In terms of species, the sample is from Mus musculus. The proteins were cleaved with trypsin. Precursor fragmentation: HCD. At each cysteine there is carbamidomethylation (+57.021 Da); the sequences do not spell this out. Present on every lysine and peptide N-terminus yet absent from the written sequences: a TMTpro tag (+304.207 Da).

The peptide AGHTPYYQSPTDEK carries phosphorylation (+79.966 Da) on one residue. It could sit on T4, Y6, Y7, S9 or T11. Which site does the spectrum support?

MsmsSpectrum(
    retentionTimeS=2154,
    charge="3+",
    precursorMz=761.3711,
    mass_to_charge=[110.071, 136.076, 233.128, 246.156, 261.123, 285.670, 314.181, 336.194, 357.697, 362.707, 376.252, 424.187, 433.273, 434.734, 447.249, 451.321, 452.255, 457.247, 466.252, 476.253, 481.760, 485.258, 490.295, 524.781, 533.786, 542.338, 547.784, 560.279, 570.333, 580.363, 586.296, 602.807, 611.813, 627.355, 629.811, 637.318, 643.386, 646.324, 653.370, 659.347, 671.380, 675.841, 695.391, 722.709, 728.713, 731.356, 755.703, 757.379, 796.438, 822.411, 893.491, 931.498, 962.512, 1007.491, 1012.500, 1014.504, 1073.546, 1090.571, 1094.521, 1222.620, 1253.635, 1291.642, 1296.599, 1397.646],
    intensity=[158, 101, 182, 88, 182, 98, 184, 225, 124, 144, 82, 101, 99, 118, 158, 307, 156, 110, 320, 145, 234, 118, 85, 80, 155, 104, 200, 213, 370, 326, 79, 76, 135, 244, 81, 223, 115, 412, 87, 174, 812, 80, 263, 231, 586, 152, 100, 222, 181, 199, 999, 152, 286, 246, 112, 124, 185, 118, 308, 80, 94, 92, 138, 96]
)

b(7)^2 at 547.784, b(8)^2 at 611.813 and b(8) at 1222.620: consistent with S9, not with Y7. A fit to y(5)^2 at 447.249, y(4) at 796.438 and y(5) at 893.491 is obtained with S9 and not with T11. Fits S9, not Y6: b(6)^2 at 466.252, b(7)^2 at 547.784 and b(6) at 931.498. So it is S9: AGHTPYYQS[Phospho]PTDEK.

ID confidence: 0.99
Annotation: 110.07 immonium H; 136.08 immonium Y; 233.13 int PY-CO; 261.12 int PY; 285.67 b(3)^2; 336.19 b(4)^2; 376.25 b(1); 424.19 int PYY; 433.27 b(2); 447.25 y(5)^2; 451.32 y(1); 457.25 b(6)-H2O^2; 466.25 b(6)^2; 481.76 y(6)-H3PO4^2; 542.34 a(3); 547.78 b(7)^2; 570.33 b(3); 580.36 y(2); 602.81 b(8)-H2O^2; 611.81 b(8)^2; 643.39 a(4); 646.32 b(9)-H3PO4^2; 653.37 b(4)-H2O; 671.38 b(4); 695.39 y(3); 728.71 parent-H3PO4^3; 755.70 parent-NH3^3; 757.38 y(10)-H3PO4^2; 796.44 y(4); 893.49 y(5); 931.50 b(6); 962.51 y(6)-H3PO4; 1090.57 y(7)-H3PO4; 1222.62 b(8); 1253.64 y(8)-H3PO4; 1291.64 b(9)-H3PO4